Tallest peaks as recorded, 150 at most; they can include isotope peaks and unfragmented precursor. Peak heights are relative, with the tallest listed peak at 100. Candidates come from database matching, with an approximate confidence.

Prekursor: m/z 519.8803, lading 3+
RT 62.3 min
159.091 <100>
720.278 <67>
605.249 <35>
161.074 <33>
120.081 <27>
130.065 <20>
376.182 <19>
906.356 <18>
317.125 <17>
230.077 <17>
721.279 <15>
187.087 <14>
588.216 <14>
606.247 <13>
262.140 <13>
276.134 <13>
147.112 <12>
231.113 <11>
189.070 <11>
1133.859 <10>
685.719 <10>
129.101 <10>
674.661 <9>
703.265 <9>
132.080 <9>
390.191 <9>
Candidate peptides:
1. GMQFSTWDNDNDK (99%)
Molecular formula: C65H92N18O25S
Precursor error: -0.7 ppm
Bonds covered: 8 of 12
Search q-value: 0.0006
From protein: Fibrinogen gamma chain (FGG, P02679)
Observed mass: 1556.619 Da
Cleavage: one end was not made by the enzyme
Order not shown by the fragments: G1-M2, F4-T6, N9-D10
Interpreted peaks:
- imm(F), 120.081
- y1-H2O, 129.101
- y1, 147.112
- imm(W), 159.091
- a2, 161.074
- b2, 189.070
- internal DN, 230.077
- y2, 262.140
- internal QF, 276.134
- b3, 317.125
- y3, 376.182
- y5-NH3, 588.216
- y5, 605.249
- y5 13C, 606.247
- y6-NH3, 703.265
- y6, 720.278
- y6 13C, 721.279
- y7, 906.356

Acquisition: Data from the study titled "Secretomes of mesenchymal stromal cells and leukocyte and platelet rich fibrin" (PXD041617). Source species: Homo sapiens. Experimental condition: material: L-PRF conditioned medium; extract: conditioned medium, 3 kDa ultrafiltration. Protease: trypsin. Instrument = LTQ Orbitrap Elite; fragmentation = HCD.